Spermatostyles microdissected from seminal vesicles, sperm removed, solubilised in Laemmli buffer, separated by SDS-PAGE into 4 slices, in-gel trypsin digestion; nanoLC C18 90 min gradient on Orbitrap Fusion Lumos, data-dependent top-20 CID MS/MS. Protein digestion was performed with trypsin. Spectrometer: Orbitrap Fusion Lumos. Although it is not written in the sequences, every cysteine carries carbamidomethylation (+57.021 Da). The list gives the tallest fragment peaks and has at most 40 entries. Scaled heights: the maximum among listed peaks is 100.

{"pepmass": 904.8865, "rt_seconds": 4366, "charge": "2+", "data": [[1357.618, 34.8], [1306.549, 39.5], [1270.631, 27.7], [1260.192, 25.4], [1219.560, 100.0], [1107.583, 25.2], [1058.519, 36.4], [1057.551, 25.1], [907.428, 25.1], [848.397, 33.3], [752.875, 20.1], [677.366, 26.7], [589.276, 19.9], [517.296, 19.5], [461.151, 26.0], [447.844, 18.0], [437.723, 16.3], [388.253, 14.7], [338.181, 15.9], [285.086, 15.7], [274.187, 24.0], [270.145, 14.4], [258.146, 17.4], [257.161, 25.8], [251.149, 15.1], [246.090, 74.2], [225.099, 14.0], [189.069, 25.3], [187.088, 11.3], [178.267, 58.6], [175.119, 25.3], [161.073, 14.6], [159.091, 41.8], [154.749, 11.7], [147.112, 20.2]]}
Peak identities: {"147.112": "y1", "159.091": "immonium W", "161.073": "a2", "189.069": "b2", "246.090": "b3", "257.161": "y2-H2O", "258.146": "y2-NH3", "388.253": "y3", "461.151": "internal-DSEE", "517.296": "y4", "848.397": "y7", "1306.549": "y11"}
First choice: GMGAWDDEVDSEEIQK (very likely)
Modified residues: none
Formula: C75H113N19O31S
Precursor mass error: +0.8 ppm
Cleavages seen: 7 of 15
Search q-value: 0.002
Order not shown by the fragments: G1-M2, A4-W5, D6-V9, D10-E12, I14-Q15